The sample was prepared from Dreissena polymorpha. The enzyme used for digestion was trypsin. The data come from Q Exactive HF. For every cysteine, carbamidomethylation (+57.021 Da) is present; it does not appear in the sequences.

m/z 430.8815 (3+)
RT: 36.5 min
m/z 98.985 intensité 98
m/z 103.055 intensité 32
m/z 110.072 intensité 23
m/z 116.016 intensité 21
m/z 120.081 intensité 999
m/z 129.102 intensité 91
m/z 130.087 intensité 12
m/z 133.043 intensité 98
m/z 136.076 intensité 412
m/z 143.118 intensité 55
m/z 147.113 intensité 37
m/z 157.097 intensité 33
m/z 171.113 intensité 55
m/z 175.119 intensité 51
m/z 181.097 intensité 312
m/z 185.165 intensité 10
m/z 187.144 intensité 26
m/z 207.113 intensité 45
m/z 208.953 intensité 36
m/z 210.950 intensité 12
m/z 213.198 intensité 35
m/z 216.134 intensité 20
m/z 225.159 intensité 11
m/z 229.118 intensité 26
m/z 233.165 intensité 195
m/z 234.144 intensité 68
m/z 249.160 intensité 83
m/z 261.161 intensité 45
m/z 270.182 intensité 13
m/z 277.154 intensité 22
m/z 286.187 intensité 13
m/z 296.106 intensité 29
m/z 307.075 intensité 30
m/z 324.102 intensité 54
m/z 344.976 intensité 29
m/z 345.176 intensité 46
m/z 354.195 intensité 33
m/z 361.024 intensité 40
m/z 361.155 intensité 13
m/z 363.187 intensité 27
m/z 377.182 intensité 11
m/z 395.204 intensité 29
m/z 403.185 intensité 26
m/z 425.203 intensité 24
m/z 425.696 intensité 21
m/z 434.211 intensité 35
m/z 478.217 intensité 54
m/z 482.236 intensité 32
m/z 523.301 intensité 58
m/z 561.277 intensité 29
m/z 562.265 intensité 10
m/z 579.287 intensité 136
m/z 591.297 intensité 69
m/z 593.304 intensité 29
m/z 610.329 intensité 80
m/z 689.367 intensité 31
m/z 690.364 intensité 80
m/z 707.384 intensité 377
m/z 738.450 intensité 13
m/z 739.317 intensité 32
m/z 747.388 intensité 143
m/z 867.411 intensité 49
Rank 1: FLYCPSGYRK
Conf.: very strong
PTMs: only the fixed ones; Molecular formula: C60H87N15O15S; Monoisotopic mass: 1289.6227 Da; Error: -0.0 ppm; Matched intensity: 63%; Taxon: Dreissena polymorpha; Residues the ladder does not order: F1-L2, G7-R9
Annotation:
- 120.081: imm. F
- 136.076: imm. Y
- 707.384: y6
- 233.165: a2
- 133.043: imm. C(cam)
- 129.102: y1-H2O
- 249.160: internal LY-CO
- 610.329: y5
- 690.364: y6-NH3
- 523.301: y4
- 324.102: internal YC
- 867.411: y7
- 261.161: b2
- 147.113: y1
- 434.211: y7++
- 354.195: y6++
- 689.367: y6-H2O
- 296.106: internal YC-CO
- 593.304: y5-NH3
- 561.277: internal PSGYR
- 425.203: prec-NH3+++
- 277.154: internal LY
- 425.696: y7-NH3++
- 286.187: y2-NH3
- 130.087: y1-NH3